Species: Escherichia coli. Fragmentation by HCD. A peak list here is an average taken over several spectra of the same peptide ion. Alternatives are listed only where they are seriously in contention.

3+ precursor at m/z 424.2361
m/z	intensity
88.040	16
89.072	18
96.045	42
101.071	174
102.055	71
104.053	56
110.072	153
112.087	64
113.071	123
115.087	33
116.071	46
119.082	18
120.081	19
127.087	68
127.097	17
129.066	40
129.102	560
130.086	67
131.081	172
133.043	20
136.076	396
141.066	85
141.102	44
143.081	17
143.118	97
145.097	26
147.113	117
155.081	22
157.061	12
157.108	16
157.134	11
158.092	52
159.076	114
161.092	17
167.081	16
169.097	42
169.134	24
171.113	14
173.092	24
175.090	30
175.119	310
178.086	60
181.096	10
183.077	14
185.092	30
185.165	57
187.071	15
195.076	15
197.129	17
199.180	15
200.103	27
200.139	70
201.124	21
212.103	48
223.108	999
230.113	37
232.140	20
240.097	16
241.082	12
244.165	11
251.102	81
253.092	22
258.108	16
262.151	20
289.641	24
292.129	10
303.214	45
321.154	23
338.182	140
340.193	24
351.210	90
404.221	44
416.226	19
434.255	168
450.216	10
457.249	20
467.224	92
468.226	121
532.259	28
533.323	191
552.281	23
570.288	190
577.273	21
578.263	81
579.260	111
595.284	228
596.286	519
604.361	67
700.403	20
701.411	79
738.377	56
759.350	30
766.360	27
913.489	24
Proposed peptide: GTAKPDPAVMKR, probability 99%
Calculated monoisotopic mass: 1269.6863 Da | Explained intensity: 26% | Residues whose order the peaks leave open: G1-T2, P5-D6
Assigned peaks:
175.12: y1
303.21: y2
434.26: y3
533.32: y4
604.36: y5
701.41: y6
351.21: y6^2
913.49: y8
457.25: y8^2
159.08: b2
230.11: b3
570.29: b6
738.38: b8
157.11: y1-18
158.09: y1-17
141.07: b2-18
212.10: b3-18
552.28: b6-18
131.08: a2
88.04: imm(D)
104.05: imm(M)
112.09: imm(R-17)